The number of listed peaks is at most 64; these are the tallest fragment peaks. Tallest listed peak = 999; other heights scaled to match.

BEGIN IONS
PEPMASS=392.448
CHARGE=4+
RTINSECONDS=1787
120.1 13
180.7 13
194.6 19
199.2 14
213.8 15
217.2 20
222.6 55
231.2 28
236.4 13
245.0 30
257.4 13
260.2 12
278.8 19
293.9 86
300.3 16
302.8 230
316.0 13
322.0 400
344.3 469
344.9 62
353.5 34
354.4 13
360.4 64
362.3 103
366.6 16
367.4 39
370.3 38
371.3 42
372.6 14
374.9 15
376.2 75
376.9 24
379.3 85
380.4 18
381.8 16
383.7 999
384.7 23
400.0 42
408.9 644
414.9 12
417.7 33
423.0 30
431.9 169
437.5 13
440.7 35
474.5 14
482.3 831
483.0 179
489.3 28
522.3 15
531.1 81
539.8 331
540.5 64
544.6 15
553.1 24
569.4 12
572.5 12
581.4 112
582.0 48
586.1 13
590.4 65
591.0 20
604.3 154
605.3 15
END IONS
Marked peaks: 344.3 y5++ | 408.9 y6++ | 482.3 y7++ | 322.0 y7+++ | 539.8 y8++ | 590.4 y9++ | 489.3 b4+ | 604.3 b5+ | 302.8 b5++ | 376.2 b6++ | 440.7 b7++ | 581.4 y9-H2O++ | 370.3 b3-H2O+ | 431.9 b7-H2O++ or y10-H2O+++ | 605.3 b5+ isotope
Putative peptide: KQMTDFENELRR, 99%
Elemental formula: C65H107N21O22S | Calculated monoisotopic mass: 1565.7620 Da | Intensity explained: 58% | Backbone bonds with an ion: 5 of 11 | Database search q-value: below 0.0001 | Observed mass: 1565.763 Da | Stretches of unproven order: K1-M3, N8-R12

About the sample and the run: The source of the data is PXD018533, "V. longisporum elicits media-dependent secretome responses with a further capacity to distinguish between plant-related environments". Organism: Verticillium longisporum. Conditions of this sample: strain: Vl43; material: culture supernatant (exoproteome); medium: simulated xylem medium; time: 4 days in test medium after 4 days pre-culture. Digestion of the proteins employed trypsin. Tandem mass spectra were obtained on LTQ Orbitrap Velos by means of CID fragmentation. The fragment scans are low resolution (about ±0.5 m/z).